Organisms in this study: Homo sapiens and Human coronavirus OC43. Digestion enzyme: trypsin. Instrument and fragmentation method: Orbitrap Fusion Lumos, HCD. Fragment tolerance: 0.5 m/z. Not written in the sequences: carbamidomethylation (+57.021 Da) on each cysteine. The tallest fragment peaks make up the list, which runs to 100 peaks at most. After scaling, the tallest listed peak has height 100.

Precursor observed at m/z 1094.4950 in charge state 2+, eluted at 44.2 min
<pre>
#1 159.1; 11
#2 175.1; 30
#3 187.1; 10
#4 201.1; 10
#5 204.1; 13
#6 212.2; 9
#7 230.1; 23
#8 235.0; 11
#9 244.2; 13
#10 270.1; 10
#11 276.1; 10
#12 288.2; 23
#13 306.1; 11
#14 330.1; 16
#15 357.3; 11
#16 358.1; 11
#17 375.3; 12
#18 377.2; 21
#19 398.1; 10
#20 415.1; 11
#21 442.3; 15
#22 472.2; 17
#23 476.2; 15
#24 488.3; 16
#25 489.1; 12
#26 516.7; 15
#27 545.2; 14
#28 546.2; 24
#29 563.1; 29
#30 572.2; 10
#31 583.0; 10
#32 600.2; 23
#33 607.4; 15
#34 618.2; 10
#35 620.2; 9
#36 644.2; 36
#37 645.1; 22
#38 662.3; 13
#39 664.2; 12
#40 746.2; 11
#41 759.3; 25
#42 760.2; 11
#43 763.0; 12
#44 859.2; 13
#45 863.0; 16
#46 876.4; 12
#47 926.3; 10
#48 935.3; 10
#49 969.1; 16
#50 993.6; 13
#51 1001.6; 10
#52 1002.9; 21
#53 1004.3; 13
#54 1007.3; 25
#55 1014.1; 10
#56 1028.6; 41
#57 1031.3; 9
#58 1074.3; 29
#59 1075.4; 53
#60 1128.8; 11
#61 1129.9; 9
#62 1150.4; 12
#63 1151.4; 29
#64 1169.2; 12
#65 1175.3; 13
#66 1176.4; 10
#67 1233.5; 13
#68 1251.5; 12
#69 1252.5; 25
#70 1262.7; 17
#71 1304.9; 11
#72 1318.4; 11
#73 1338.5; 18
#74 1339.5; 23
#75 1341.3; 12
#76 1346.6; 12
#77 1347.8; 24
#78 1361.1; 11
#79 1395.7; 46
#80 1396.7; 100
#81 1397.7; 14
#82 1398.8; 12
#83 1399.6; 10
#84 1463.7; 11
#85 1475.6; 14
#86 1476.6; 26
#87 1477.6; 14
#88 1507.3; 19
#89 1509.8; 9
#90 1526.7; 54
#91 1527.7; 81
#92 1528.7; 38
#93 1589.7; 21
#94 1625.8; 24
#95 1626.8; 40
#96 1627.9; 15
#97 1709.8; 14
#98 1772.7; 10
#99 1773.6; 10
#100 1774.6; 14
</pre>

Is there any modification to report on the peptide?
Yes - oxidation on M5.

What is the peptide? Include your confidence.
SVTQM(+15.99)VMGSTFEDDQEVIR [99%]

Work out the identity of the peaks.
175.1 y1
759.3 y6
1150.4 y9
1251.5 y10
1338.5 y11
1395.7 y12
1526.7 y13
1625.8 y14
1772.7 y15
1001.6 y17²⁺
187.1 b2
563.1 b5
662.3 b6
545.2 b5-H2O
546.2 b5-NH3
1527.7 b14-NH3
159.1 a2
270.1 b3-H2O or y2-H2O
288.2 b3 or y2
644.2 b6-H2O or y5
760.2 y6 13C
1528.7 b14-NH3 13C
1773.6 y15 13C

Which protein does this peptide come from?
Cytochrome P450 20A1 (CYP20A1, Q6UW02, Homo sapiens), residues 175 to 193.

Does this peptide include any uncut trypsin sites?
Zero.

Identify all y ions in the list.
y1, y6, y9, y10, y11, y12, y13, y14, y15 and y17.

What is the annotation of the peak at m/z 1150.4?
m/z 1150.4 is labelled y9, which refers to the last 9 residues (FEDDQEVIR), charge 1+.